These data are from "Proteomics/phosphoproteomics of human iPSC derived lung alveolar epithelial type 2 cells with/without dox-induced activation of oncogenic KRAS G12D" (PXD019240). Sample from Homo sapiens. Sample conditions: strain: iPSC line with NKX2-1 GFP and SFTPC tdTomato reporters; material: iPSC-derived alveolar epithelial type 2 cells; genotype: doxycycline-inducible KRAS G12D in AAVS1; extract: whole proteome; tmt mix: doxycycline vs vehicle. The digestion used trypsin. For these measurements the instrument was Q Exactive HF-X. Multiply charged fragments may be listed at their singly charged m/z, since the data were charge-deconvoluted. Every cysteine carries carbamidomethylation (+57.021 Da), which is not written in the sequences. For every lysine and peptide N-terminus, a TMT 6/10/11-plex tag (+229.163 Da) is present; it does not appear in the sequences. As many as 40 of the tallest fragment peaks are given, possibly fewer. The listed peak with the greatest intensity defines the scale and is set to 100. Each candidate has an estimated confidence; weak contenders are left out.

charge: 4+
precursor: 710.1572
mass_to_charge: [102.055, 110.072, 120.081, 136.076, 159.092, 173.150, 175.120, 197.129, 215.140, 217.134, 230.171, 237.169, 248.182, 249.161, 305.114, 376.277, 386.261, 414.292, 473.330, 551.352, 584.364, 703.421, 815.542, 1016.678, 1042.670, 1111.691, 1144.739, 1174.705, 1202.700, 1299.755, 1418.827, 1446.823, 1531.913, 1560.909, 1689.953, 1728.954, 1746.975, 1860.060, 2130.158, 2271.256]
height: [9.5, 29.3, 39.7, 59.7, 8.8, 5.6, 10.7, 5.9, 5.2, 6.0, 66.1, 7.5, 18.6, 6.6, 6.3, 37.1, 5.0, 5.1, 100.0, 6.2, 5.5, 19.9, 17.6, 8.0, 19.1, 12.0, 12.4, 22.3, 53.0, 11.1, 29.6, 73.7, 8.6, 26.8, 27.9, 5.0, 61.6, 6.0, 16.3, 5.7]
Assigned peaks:
376.277  y1
473.330  y2
237.169  y2²⁺
703.421  y4
815.542  b3
1042.670  b5
1202.700  b6
1299.755  b7
1446.823  b8
584.364  y3-H2O
1728.954  b11-NH3
1174.705  a6
1418.827  a8
197.129  internal IT-H2O
215.140  internal IT
102.055  immonium E
120.081  immonium F
136.076  immonium Y
230.171  cleaved tag
Peptide: LKDLNCPFLEGLYITEPK (confidence 90%)
Mods: only the fixed ones; Elemental formula: C123[13C]12H216N25[15N]3O35S; Mass error: -0.7 ppm; Matched intensity: 67%; Cleavages seen: 8 of 17; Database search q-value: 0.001; Precursor neutral mass: 2836.600 Da; Residues the ladder does not order: L1-D3, L4-N5, L9-I14, T15-E16